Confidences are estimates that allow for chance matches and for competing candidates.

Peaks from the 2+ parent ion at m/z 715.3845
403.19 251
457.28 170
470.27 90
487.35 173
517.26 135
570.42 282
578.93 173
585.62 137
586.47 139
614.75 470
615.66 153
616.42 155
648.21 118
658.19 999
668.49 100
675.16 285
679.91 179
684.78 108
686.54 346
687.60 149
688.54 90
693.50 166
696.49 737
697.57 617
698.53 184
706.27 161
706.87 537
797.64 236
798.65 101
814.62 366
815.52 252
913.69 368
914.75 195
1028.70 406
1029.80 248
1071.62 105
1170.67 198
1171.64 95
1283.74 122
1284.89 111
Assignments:
658.19: y12++
706.87: p-H2O++
614.75: y11++
1028.70: y9
913.69: y8
814.62: y7
686.54: y6
1029.80: y9 isotope
1170.67: b11
914.75: y8 isotope
578.93: y10++
487.35: y4
616.42: b6
687.60: y6 isotope
517.26: b5
1283.74: b12
1284.89: b12 isotope
1071.62: b10
668.49: y6-H2O
1171.64: b11 isotope
Proposed peptides:
1) DSAQDVQAKQVLK (confidence 99%)
Precursor mass error: -2.0 ppm
Intensity explained: 55%
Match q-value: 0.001
From protein: Protein flightless-1 homolog (Flii, Q9JJ28)
Species: Mus musculus
Observed mass: 1428.754 Da

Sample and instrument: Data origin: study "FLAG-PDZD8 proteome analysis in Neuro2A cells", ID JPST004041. The sample was obtained from Mus musculus. Experimental condition: strain: Neuro2A; material: cells; extract: anti-FLAG immunoprecipitate, SDS-PAGE. For digestion, trypsin was used. Spectra were acquired on LTQ Orbitrap. MS2 resolution: low (0.5 m/z tolerance).